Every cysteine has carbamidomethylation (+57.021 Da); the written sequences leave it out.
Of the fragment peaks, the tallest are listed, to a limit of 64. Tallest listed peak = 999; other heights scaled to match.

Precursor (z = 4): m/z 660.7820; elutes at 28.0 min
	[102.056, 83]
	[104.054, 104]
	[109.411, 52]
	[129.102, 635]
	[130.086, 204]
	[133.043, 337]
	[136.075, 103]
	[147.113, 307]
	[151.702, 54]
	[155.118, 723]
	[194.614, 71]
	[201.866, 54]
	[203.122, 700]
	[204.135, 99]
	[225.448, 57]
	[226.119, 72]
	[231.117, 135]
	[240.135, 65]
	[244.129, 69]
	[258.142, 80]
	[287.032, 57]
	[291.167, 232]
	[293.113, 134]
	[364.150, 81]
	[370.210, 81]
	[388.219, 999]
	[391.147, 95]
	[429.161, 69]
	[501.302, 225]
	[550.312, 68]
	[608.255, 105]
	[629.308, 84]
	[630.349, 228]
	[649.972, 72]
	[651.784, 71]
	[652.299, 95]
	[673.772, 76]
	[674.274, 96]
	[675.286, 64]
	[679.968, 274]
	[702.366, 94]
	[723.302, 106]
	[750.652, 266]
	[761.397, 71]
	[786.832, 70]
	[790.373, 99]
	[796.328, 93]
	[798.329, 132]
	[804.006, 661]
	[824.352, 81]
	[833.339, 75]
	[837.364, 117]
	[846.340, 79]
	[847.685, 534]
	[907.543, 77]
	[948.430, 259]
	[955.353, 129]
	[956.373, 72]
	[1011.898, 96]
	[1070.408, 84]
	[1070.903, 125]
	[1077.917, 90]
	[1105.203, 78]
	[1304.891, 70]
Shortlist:
* VMCPDARSRCPDGSTCCELPSGK (prob. 99%)
Modified residues: only the fixed ones
Molecular formula: C102H170N34O38S5
Mass error: -1.1 ppm
Bond coverage: 13 of 22
From protein: Progranulin (GRN, P28799)
Residues: 206-228
Observed mass: 2639.099 Da
Peak annotations:
388.219,y(4)
203.122,a(2)
804.006,y(21)^3+
129.102,y(1)-18
847.685,y(22)^3+
133.043,immonium C(cam)
147.113,y(1)
679.968,y(18)^3+
750.652,y(20)^3+
291.167,y(3)
630.349,y(6)
501.302,y(5)
130.086,y(1)-17
231.117,b(2)
1070.903,b(18)^2+ M+1
723.302,b(12)^2+
608.255,b(10)-18^2+
104.054,immonium M
790.373,y(7)
204.135,y(2)
674.274,b(6)
391.147,b(3)
1070.408,b(18)^2+
102.056,immonium E
370.210,y(4)-18
194.614,y(4)^2+
786.832,b(14)-17^2+

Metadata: The sample was sourced from Homo sapiens. Sample conditions: method: Q Exactive, LC-MS/MS. The method of fragmentation was HCD.